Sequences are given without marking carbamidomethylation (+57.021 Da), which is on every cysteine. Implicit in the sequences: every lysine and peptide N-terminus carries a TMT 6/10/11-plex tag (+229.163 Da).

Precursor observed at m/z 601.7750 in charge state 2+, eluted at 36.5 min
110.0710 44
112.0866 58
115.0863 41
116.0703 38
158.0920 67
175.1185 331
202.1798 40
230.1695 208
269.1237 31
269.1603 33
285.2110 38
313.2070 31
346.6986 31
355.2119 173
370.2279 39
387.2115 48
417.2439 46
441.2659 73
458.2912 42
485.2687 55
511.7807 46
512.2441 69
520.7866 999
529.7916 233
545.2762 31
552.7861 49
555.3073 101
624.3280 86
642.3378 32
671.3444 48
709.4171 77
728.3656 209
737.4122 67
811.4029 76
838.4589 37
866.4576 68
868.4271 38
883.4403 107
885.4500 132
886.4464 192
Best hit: M[Oxidation]GANS[Phospho]LER
P(correct): 0.99
Mods: oxidation on M1 and phosphorylation on S5 | Calculated monoisotopic mass: 1201.5365 Da | Error: -0.9 ppm | Intensity explained: 30% | Cleavages seen: 2 of 7 | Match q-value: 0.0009 | Protein match: Heterogeneous nuclear ribonucleoprotein M (HNRNPM, P52272) | Organism: Homo sapiens | Observed mass: 1201.535 Da
What each peak is: 175.1185 [y1], 417.2439 [y3], 158.0920 [y1-NH3], 671.3444 [y6-H3PO4], 728.3656 [y7-H3PO4], 370.2279 [b2-CH4SO], 441.2659 [b3-CH4SO], 555.3073 [b4-CH4SO], 552.7861 [precursor-H3PO4++], 112.0866 [imm R-NH3], 230.1695 [tag ion]

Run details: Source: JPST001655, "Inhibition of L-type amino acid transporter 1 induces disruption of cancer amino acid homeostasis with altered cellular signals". Taxon: Homo sapiens. Tryptic phosphopeptides enriched by Fe(III)-IMAC, TMT 10-plex labeled, mixed, high pH C18 fractionated; nano LC-MS/MS on Q Exactive, MS2-based TMT quantitation. Recorded for this sample: material: biliary tract cancer cells; strain: KKU-100; time: 15 min; extract: Fe(III)-IMAC phosphopeptide enrichment. Cleavage enzyme: trypsin. The measurements were made on Q Exactive.